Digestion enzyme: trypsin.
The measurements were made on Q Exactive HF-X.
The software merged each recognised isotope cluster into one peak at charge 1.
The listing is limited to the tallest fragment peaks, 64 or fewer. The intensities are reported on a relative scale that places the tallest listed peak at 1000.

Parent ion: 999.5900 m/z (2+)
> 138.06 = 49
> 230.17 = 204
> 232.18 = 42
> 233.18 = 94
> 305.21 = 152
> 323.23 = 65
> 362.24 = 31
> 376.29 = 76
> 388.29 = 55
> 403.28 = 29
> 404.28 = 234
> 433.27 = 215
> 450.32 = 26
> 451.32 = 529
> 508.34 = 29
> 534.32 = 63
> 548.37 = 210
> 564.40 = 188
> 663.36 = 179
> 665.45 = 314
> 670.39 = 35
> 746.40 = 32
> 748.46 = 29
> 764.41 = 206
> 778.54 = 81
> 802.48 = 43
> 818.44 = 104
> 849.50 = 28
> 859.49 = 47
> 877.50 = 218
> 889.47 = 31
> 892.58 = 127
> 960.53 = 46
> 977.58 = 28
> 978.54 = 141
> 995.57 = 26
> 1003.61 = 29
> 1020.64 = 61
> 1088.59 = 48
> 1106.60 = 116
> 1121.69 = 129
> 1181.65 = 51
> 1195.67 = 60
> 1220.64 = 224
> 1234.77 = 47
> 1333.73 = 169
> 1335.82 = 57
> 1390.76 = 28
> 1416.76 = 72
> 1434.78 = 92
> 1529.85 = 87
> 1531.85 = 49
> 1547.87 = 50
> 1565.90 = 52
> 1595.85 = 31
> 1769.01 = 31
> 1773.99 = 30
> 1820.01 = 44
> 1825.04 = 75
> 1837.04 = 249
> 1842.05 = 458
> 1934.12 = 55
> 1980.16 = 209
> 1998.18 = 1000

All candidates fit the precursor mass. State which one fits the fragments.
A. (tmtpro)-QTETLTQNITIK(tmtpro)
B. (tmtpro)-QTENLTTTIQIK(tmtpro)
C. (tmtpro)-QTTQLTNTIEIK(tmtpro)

Candidate A: (tmtpro)-QTETLTQNITIK(tmtpro). b and y ions matched to peaks: 21 for A, 9 for B and 8 for C.

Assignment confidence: secure, 99%
Annotation:
| m/z | ion |
|---|---|
| 451.32 | y1 |
| 564.40 | y2 |
| 665.45 | y3 |
| 778.54 | y4 |
| 892.58 | y5 |
| 1020.64 | y6 |
| 1121.69 | y7 |
| 1234.77 | y8 |
| 1335.82 | y9 |
| 1565.90 | y11 |
| 433.27 | b1 |
| 534.32 | b2 |
| 663.36 | b3 |
| 764.41 | b4 |
| 877.50 | b5 |
| 978.54 | b6 |
| 1106.60 | b7 |
| 1220.64 | b8 |
| 1333.73 | b9 |
| 1434.78 | b10 |
| 1547.87 | b11 |
| 1003.61 | y6-NH3 |
| 746.40 | b4-H2O |
| 859.49 | b5-H2O |
| 960.53 | b6-H2O |
| 1088.59 | b7-H2O |
| 1416.76 | b10-H2O |
| 1529.85 | b11-H2O |
| 849.50 | a5 |
| 1998.18 | precursor |
| 305.21 | tag ion |